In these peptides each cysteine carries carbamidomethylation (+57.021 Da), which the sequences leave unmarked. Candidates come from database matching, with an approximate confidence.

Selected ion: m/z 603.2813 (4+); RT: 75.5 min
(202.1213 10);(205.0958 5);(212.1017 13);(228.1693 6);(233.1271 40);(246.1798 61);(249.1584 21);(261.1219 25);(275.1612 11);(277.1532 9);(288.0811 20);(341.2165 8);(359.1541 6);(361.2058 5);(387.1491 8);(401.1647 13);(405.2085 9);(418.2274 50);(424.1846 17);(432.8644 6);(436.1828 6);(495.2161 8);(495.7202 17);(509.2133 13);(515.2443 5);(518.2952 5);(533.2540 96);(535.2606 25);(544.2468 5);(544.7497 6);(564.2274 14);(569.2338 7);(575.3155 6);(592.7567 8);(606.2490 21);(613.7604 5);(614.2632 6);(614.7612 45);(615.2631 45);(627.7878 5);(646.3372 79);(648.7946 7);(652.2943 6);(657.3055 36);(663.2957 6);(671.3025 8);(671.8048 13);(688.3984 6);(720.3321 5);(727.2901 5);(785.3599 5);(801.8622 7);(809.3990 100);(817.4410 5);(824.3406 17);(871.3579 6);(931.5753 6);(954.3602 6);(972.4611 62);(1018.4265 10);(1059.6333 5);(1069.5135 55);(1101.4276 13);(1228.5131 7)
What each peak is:
246.18,y2+
361.21,y3+
418.23,y4+
533.25,y5+
646.34,y6+
809.40,y7+
972.46,y8+
1069.51,y9+
535.26,y9++
405.21,b3+
518.30,b4+
575.32,b5+
688.40,b6+
509.21,b8++
1228.51,b10+
614.76,b10++
671.30,b11++
228.17,y2-H2O+
515.24,y5-H2O+
606.25,b10-NH3++
212.10,PN internal
233.13,PY-CO internal
249.16,YI-CO internal
261.12,PY internal
277.15,YI internal
288.08,DGD internal
387.15,DGDV internal
401.16,IDGD internal
424.18,PYY internal
652.29,PYYID internal
615.26,b10++ M+1
Top candidate: KFELGLEFPNLPYYIDGDVK and an iron(III) ion in place of three protons (+52.911 Da), position not fixed by the fragments
ID confidence: 90%
Species: Schistosoma japonicum; Neutral mass: 2409.096 Da

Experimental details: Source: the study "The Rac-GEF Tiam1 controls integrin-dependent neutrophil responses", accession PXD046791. organism=Mus musculus. Experimental condition: material: neutrophils; treatment: fMLP; bait GST-Rac1-G15A; extract: GST-Rac1-G15A pull-down, high-pH reversed-phase fractions. Protease for the digest: trypsin. These are HCD spectra acquired on Orbitrap Fusion Lumos.